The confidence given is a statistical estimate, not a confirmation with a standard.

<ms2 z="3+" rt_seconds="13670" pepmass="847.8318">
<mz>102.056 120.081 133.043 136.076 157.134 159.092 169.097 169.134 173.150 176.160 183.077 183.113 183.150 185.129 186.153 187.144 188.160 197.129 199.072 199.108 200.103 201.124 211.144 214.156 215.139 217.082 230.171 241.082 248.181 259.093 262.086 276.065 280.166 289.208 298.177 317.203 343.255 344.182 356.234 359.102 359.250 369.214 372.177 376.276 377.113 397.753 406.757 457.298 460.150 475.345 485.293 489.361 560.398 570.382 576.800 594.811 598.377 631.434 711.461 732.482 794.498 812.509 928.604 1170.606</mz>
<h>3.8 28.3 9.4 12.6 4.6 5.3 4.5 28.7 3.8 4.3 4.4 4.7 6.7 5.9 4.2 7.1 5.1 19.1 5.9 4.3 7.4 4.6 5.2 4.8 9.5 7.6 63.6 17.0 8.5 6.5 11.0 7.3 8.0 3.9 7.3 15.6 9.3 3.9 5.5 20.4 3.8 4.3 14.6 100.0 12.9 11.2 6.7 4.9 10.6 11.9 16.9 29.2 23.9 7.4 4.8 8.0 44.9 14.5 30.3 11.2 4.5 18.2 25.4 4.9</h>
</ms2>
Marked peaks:
y1	376.28
y2	489.36
y3	560.40
y4	631.43
y5	732.48
y7	928.60
b1	317.20
b3	485.29
b4	598.38
b5	711.46
b6	812.51
y1-NH3	359.25
b6-H2O	794.50
b9-H2O	1170.61
a1	289.21
a3	457.30
a4	570.38
int(AL-CO)	157.13
int(PA)	169.10
int(PV-CO)	169.13
int(VT-H2O)	183.11
int(LP-CO)	183.15
int(AL)	185.13
int(LT-CO)	187.14
int(PV)	197.13
int(DT-H2O)	199.07
int(AQ)	200.10
int(VT)	201.12
int(LP)	211.14
int(LT)	215.14
int(DT)	217.08
int(TC[+57.0215])	262.09
int(C[+57.0215]D)	276.07
int(PVT-H2O)	280.17
int(PVT)	298.18
int(TC[+57.0215]D-H2O)	359.10
int(PVTA)	369.21
int(TC[+57.0215]D)	377.11
imm. C(cam)	133.04
whole tag	230.17
Proposed peptide: [+229.1629]-SPALLTC[+57.0215]DTLAQLPVTAALK[+229.1629]
Match confidence: 0.99
Formula: C108[13C]8H199N25[15N]2O33S | Monoisotopic mass: 2540.4653 Da | Precursor mass error: +3.2 ppm | Explained intensity: 76% | Organism: Emiliania huxleyi | Observed mass: 2540.474 Da | Residues whose order the peaks leave open: P2-A3, C7-L13, P14-V15

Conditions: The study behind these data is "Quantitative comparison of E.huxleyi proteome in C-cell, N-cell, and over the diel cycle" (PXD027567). In terms of species, the sample is from Emiliania huxleyi. Protease for the digest: trypsin. Spectra were acquired by HCD fragmentation; the instrument was Q Exactive HF.